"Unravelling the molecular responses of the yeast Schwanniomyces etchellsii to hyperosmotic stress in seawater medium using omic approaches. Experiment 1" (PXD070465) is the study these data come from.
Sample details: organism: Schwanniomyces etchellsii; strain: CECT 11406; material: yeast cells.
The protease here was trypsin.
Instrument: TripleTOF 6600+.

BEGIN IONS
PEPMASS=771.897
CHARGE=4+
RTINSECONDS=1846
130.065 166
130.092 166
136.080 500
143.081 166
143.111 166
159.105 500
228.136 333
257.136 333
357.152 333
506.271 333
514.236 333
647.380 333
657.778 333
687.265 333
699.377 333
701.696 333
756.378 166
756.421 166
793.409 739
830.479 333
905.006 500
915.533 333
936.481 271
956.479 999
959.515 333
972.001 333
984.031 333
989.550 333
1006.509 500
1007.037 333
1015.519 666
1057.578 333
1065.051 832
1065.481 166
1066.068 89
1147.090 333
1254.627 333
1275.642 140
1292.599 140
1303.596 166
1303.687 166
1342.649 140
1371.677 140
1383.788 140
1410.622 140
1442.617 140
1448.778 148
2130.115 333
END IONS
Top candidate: VTIRNM[Oxidation]VEAAAVRDLSEASVYSEYAVPK
Match confidence: 0.90
Other contenders: none
Modifications: oxidation on M6
Chemical formula: C134H218N36O45S
Intensity explained: 33%
Stretches of unproven order: V1-S16, S22-E23, Y24-A25, V26-K28
Peak annotations:
793.409  y_7
936.481  b_17^2
956.479  y_8
972.001  b_18^2
1006.509  b_19-H2O^2
1015.519  b_19^2
1065.051  b_20^2
1254.627  b_23^2
1342.649  y_12
1371.677  b_25^2